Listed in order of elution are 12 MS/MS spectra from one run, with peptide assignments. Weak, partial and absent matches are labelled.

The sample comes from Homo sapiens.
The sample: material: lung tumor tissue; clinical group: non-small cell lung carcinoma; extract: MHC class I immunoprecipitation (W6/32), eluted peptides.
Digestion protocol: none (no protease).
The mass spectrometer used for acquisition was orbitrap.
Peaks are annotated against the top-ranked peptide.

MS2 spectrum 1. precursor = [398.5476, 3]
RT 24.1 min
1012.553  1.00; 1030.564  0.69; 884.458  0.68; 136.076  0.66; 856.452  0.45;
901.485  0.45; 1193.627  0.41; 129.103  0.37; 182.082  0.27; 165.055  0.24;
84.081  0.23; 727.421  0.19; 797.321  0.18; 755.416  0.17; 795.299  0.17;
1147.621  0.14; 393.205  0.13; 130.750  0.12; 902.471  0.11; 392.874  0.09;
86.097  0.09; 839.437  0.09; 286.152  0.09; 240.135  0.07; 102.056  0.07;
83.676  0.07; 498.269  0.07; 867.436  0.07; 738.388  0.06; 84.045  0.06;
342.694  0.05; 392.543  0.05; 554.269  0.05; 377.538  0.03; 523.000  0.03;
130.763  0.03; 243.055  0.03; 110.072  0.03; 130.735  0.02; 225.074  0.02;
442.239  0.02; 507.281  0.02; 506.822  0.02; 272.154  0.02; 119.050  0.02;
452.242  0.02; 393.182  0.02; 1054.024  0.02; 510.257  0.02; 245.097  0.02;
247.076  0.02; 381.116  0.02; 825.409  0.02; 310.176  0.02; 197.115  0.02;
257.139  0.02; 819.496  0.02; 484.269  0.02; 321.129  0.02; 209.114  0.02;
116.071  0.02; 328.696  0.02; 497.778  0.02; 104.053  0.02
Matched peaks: 182.08 is y1; 310.18 is y2; 510.26 is y4; 286.15 is b2; 342.69 is b5^2; 755.42 is b6; 884.46 is b7; 1012.55 is b8; 554.27 is b4-NH3; 738.39 is b6-NH3; 867.44 is b7-NH3; 497.78 is b8-H2O^2; 498.27 is b8-NH3^2; 727.42 is a6; 392.54 is prec-H2O^3; 392.87 is prec-NH3^3; 1193.63 is prec; 84.05 is E-H2O immonium; 84.08 is K-NH3 immonium; 86.10 is L/I immonium; 102.06 is E immonium; 136.08 is Y immonium; 393.21 is prec-NH3^3+i
Peptide matches:
- RERELAEKY [0.99]
Modified residues: none | Elemental formula: C51H84N16O17 | Calculated monoisotopic mass: 1192.6200 Da | Precursor error: +0.8 ppm | Organism: Homo sapiens | Neutral mass: 1192.621 Da

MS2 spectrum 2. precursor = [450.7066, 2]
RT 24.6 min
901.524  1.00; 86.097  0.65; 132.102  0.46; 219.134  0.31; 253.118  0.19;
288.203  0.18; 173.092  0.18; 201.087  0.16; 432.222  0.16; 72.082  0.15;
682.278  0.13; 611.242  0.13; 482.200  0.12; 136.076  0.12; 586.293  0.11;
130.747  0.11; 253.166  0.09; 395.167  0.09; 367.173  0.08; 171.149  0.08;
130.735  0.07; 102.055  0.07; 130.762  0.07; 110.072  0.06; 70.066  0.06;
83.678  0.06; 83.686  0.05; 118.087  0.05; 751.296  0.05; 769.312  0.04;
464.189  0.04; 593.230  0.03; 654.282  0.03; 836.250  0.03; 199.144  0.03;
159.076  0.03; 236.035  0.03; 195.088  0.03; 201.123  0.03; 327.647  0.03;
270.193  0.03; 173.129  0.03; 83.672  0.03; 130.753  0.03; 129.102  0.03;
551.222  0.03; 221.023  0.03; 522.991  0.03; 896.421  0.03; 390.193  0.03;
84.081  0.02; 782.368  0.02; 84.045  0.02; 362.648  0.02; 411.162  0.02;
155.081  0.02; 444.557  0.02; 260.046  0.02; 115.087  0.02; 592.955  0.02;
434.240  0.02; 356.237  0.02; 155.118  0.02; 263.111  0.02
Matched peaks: 132.10 is y1; 219.13 is y2; 201.09 is b2; 395.17 is b4; 482.20 is b5; 611.24 is b6; 682.28 is b7; 769.31 is b8; 201.12 is y2-H2O; 464.19 is b5-H2O; 593.23 is b6-H2O; 751.30 is b8-H2O; 173.09 is a2; 367.17 is a4; 654.28 is a7; 159.08 is internal AS; 195.09 is internal GH; 411.16 is internal EGHS; 84.05 is E-H2O immonium; 86.10 is L/I immonium; 102.06 is E immonium; 110.07 is H immonium
Peptide matches:
- AEGHSEASL [0.99]
Modified residues: none | Elemental formula: C36H57N11O16 | Calculated monoisotopic mass: 899.3985 Da | Precursor error: +0.2 ppm | Organism: Homo sapiens | Neutral mass: 899.399 Da

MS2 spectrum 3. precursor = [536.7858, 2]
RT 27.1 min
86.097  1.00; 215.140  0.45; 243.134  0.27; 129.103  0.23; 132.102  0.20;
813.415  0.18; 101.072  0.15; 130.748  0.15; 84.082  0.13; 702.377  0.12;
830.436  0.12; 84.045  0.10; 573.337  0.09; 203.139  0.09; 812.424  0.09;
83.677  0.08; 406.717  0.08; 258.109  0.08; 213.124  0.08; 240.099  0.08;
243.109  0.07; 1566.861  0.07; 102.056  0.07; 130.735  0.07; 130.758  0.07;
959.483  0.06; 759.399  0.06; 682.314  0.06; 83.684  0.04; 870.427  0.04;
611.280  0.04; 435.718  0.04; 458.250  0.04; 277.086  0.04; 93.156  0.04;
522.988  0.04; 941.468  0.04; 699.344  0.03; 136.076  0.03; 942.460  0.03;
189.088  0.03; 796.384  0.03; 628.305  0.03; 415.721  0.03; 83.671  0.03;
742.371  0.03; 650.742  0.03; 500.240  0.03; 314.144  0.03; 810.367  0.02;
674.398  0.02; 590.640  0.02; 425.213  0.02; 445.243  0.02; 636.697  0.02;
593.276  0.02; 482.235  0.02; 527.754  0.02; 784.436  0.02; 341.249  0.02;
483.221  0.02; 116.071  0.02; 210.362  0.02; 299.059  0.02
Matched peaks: 132.10 is y1; 203.14 is y2; 445.24 is y4; 573.34 is y5; 702.38 is y6; 830.44 is y7; 415.72 is y7^2; 959.48 is y8; 243.13 is b2; 500.24 is b4; 742.37 is b6; 870.43 is b7; 435.72 is b7^2; 941.47 is b8; 812.42 is y7-H2O; 813.42 is y7-NH3; 406.72 is y7-H2O^2; 942.46 is y8-NH3; 215.14 is a2; 240.10 is internal EQ-H2O; 243.11 is internal NQ; 258.11 is internal EQ; 314.14 is internal NQA; 84.05 is E-H2O immonium; 84.08 is K-NH3 immonium; 86.10 is L/I immonium; 101.07 is Q immonium; 102.06 is E immonium
Peptide matches:
- IEQEKNQAL [0.99]
Modified residues: none | Elemental formula: C45H77N13O17 | Calculated monoisotopic mass: 1071.5560 Da | Precursor error: +0.9 ppm | Organism: Homo sapiens | Neutral mass: 1071.557 Da

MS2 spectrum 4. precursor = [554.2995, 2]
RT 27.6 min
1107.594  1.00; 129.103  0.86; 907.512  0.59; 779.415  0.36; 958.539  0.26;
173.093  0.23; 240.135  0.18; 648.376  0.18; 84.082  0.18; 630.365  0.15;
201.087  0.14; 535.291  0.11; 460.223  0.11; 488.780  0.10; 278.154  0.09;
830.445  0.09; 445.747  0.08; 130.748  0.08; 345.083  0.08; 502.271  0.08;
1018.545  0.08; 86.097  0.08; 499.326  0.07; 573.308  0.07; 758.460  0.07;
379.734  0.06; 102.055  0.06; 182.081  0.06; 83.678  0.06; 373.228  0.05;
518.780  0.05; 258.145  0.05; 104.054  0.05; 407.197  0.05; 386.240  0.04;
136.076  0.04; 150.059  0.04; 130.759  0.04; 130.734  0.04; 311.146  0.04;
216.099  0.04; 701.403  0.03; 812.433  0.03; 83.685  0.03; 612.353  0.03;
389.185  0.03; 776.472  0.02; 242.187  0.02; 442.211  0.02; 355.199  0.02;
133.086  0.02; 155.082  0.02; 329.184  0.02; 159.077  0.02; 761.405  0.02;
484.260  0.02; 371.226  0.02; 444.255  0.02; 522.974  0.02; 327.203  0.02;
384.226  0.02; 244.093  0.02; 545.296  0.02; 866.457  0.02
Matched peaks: 150.06 is y1; 278.15 is y2; 407.20 is y3; 535.29 is y4; 648.38 is y5; 779.42 is y6; 907.51 is y7; 518.78 is y8^2; 201.09 is b2; 329.18 is b3; 460.22 is b4; 573.31 is b5; 701.40 is b6; 830.45 is b7; 958.54 is b8; 389.19 is y3-H2O; 630.37 is y5-H2O; 761.41 is y6-H2O; 445.75 is y7-NH3^2; 1018.55 is y8-H2O; 442.21 is b4-H2O; 812.43 is b7-H2O; 173.09 is a2; 545.30 is prec-H2O^2; 1107.59 is prec; 240.14 is internal EK-H2O; 242.19 is internal LK; 258.15 is internal EK; 373.23 is internal KML; 386.24 is internal KEK; 499.33 is internal LKEK; 502.27 is internal EKML; 84.08 is K-NH3 immonium; 86.10 is L/I immonium; 102.06 is E immonium; 104.05 is M immonium
Peptide matches:
- AEKMLKEKM [0.99]
Modified residues: none | Elemental formula: C47H86N12O14S2 | Calculated monoisotopic mass: 1106.5828 Da | Precursor error: +1.5 ppm | Organism: Homo sapiens | Neutral mass: 1106.584 Da

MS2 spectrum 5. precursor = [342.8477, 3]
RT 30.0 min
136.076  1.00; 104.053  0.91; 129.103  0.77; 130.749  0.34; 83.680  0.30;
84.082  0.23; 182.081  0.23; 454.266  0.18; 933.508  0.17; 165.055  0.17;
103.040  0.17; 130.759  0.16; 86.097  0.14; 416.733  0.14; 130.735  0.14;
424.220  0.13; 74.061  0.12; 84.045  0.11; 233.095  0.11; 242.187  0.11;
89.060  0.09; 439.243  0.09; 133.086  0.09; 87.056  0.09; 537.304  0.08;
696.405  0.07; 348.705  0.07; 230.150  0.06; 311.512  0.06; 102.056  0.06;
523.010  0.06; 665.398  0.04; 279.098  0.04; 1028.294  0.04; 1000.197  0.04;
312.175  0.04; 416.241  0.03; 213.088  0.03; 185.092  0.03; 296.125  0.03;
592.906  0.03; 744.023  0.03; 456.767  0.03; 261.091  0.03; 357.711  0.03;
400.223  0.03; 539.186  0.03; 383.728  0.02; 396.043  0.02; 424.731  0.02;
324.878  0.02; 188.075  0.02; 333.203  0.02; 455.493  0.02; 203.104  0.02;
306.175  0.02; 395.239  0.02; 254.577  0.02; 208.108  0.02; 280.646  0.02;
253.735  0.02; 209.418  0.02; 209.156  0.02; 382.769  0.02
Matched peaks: 182.08 is y1; 296.13 is y2; 424.22 is y3; 537.30 is y4; 665.40 is y5; 333.20 is y5^2; 383.73 is y6^2; 261.09 is b2; 279.10 is y2-NH3; 439.24 is y7-H2O^2; 233.10 is a2; 74.06 is T immonium; 84.05 is E-H2O immonium; 84.08 is K-NH3 immonium; 86.10 is L/I immonium; 87.06 is N immonium; 102.06 is E immonium; 104.05 is M immonium; 136.08 is Y immonium
Peptide matches:
- METKIKNY [0.99]
Modified residues: none | Elemental formula: C45H75N11O14S | Calculated monoisotopic mass: 1025.5216 Da | Precursor error: -0.3 ppm | Organism: Homo sapiens | Neutral mass: 1025.521 Da

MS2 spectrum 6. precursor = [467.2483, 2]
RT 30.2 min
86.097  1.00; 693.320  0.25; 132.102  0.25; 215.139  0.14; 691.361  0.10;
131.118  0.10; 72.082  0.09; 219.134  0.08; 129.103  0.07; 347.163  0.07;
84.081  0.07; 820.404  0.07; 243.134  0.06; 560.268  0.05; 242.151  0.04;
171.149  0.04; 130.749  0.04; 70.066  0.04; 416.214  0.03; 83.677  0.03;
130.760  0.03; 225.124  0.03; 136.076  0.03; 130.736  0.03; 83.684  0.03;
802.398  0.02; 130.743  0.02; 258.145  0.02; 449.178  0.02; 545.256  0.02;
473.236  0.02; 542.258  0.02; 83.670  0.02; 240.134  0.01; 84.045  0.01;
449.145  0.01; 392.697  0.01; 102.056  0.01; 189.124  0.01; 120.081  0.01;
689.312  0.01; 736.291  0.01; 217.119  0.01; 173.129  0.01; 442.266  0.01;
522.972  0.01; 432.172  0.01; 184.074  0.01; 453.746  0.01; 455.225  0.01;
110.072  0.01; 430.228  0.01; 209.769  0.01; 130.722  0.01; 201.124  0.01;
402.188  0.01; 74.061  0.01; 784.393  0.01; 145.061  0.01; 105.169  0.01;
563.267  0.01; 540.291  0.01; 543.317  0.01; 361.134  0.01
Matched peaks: 132.10 is y1; 219.13 is y2; 563.27 is y6; 691.36 is y7; 820.40 is y8; 243.13 is b2; 442.27 is b4; 543.32 is b5; 802.40 is b8; 201.12 is y2-H2O; 258.15 is y3-H2O; 545.26 is y6-H2O; 402.19 is y8-NH3^2; 225.12 is b2-H2O; 784.39 is b8-H2O; 392.70 is b8-H2O^2; 215.14 is a2; 145.06 is internal GS; 361.13 is internal TDGS; 416.21 is internal KATD; 430.23 is internal EKAT; 74.06 is T immonium; 84.05 is E-H2O immonium; 84.08 is K-NH3 immonium; 86.10 is L/I immonium; 102.06 is E immonium
Peptide matches:
- LEKATDGSL [0.75]
- IEKATDGSL [0.20]
Mass alone cannot separate the I and L versions.
Neutral mass: 932.482 Da

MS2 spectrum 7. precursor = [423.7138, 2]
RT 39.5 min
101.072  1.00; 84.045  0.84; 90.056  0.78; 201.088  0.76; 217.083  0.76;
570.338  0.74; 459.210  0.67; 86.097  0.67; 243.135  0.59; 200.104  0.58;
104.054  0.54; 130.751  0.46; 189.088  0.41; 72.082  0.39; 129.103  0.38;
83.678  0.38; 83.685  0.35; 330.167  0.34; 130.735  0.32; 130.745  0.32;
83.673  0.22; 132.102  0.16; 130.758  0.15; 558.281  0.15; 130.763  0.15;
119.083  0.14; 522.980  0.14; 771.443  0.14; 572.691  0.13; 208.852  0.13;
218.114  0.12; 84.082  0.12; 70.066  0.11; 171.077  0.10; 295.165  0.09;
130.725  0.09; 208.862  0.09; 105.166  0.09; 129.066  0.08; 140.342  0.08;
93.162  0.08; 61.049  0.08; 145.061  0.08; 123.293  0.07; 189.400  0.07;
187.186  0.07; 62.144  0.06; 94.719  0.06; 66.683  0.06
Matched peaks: 90.06 is y1; 218.11 is y2; 217.08 is b2; 330.17 is b3; 459.21 is b4; 558.28 is b5; 200.10 is y2-H2O; 201.09 is y2-NH3; 189.09 is a2; 72.08 is V immonium; 84.05 is E-H2O immonium; 86.10 is L/I immonium; 101.07 is Q immonium
Peptide matches:
- SEIEVAQA [0.99]
Modified residues: none | Elemental formula: C35H59N9O15 | Calculated monoisotopic mass: 845.4131 Da | Precursor error: -0.0 ppm | Organism: Homo sapiens | Neutral mass: 845.413 Da

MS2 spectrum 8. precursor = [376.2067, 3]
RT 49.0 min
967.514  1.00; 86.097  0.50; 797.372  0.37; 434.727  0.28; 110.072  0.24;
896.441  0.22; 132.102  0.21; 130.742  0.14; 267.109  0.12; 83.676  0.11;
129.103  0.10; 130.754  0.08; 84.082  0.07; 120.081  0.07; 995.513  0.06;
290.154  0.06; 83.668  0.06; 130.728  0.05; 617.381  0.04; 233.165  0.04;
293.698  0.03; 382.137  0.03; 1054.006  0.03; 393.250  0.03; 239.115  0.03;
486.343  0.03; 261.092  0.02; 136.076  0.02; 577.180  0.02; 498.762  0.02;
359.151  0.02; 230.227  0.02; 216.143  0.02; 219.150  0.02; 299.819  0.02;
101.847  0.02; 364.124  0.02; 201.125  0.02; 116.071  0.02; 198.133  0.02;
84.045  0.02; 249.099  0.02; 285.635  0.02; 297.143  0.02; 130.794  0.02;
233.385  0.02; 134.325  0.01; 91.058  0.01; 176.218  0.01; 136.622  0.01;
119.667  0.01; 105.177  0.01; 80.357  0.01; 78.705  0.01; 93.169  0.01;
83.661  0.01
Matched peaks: 132.10 is y1; 486.34 is y4; 617.38 is y5; 267.11 is b2; 382.14 is b3; 797.37 is b6; 896.44 is b7; 995.51 is b8; 249.10 is b2-H2O; 364.12 is b3-H2O; 239.12 is a2; 967.51 is a8; 84.05 is E-H2O immonium; 84.08 is K-NH3 immonium; 86.10 is L/I immonium; 110.07 is H immonium
Peptide matches:
- HEDKMRVVL [0.99]
Modified residues: none | Elemental formula: C48H83N15O14S | Calculated monoisotopic mass: 1125.5965 Da | Precursor error: +1.6 ppm | Organism: Homo sapiens | Neutral mass: 1125.598 Da

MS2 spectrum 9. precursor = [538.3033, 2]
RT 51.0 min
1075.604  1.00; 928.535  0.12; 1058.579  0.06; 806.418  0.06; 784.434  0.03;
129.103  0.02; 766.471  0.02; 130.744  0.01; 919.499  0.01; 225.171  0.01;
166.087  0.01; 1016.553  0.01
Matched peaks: 166.09 is y1; 806.42 is y8; 919.50 is y9; 766.47 is b7; 1075.60 is prec
Peptide matches:
- RLPGVSRSGF [0.90]
Modified residues: none | Elemental formula: C47H78N16O13 | Calculated monoisotopic mass: 1074.5934 Da | Precursor error: -1.3 ppm | Neutral mass: 1074.592 Da

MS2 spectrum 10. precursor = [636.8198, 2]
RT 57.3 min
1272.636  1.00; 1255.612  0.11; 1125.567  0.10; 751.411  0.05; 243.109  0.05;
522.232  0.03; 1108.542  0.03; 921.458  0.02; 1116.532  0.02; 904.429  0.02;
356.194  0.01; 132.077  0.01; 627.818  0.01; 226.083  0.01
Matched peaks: 751.41 is y7; 1116.53 is y10; 522.23 is b4; 921.46 is b8; 904.43 is b8-NH3; 627.82 is prec-H2O^2; 1272.64 is prec
Peptide matches:
- RYSDSVGRVSF [0.90]
Modified residues: none | Elemental formula: C55H85N17O18 | Calculated monoisotopic mass: 1271.6258 Da | Precursor error: -0.6 ppm | Organism: Homo sapiens | Neutral mass: 1271.625 Da

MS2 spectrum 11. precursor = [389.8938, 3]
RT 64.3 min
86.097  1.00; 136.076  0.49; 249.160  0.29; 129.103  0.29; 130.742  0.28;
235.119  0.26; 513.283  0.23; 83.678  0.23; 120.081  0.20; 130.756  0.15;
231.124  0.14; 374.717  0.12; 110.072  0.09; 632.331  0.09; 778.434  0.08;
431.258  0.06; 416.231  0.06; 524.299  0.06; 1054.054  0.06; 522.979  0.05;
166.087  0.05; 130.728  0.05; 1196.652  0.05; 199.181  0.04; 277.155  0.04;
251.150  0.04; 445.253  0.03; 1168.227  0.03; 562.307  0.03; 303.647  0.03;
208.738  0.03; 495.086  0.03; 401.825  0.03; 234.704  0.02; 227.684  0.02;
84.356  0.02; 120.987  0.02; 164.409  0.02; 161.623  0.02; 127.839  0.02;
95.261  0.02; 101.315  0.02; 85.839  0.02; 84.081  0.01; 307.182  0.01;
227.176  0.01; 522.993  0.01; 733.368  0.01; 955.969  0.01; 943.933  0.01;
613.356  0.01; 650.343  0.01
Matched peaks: 166.09 is y1; 416.23 is y3; 513.28 is y4; 650.34 is y5; 778.43 is y6; 277.16 is b2; 445.25 is b7^2; 249.16 is a2; 235.12 is internal HP; 251.15 is internal HL; 84.08 is K-NH3 immonium; 86.10 is L/I immonium; 110.07 is H immonium; 120.08 is F immonium; 136.08 is Y immonium
Peptide matches:
- IYIKHPHLF [0.99]
Modified residues: none | Elemental formula: C59H86N14O11 | Calculated monoisotopic mass: 1166.6600 Da | Precursor error: -0.4 ppm | Organism: Homo sapiens | Neutral mass: 1166.660 Da

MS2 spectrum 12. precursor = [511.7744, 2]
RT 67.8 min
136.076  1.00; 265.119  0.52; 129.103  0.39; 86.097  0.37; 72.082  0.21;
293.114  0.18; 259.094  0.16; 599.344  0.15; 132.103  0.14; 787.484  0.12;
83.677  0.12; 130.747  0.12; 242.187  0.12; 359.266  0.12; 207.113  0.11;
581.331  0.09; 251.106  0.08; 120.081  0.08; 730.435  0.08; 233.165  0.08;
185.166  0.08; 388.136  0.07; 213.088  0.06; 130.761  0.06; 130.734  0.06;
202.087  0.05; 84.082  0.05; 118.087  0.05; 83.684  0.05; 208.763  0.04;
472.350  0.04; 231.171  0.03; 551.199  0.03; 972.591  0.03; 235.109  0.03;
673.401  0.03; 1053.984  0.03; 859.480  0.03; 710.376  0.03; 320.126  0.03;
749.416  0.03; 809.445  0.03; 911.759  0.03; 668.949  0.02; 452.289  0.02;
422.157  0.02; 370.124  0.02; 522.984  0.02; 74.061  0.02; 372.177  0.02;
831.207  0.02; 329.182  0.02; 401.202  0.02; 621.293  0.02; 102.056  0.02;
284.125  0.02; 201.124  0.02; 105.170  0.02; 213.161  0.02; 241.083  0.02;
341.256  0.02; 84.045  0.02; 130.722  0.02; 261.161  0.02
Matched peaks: 132.10 is y1; 231.17 is y2; 359.27 is y3; 472.35 is y4; 730.44 is y6; 859.48 is y7; 293.11 is b2; 422.16 is b3; 551.20 is b4; 213.16 is y2-H2O; 341.26 is y3-H2O; 265.12 is a2; 241.08 is internal EE-H2O; 242.19 is internal IK; 259.09 is internal EE; 370.12 is internal EEE-H2O; 372.18 is internal EEI; 388.14 is internal EEE; 72.08 is V immonium; 84.05 is E-H2O immonium; 84.08 is K-NH3 immonium; 86.10 is L/I immonium; 102.06 is E immonium; 136.08 is Y immonium
Peptide matches:
- YEEEIKVL [0.99]
Modified residues: none | Elemental formula: C47H75N9O16 | Calculated monoisotopic mass: 1021.5332 Da | Precursor error: +1.0 ppm | Organism: Homo sapiens | Neutral mass: 1021.534 Da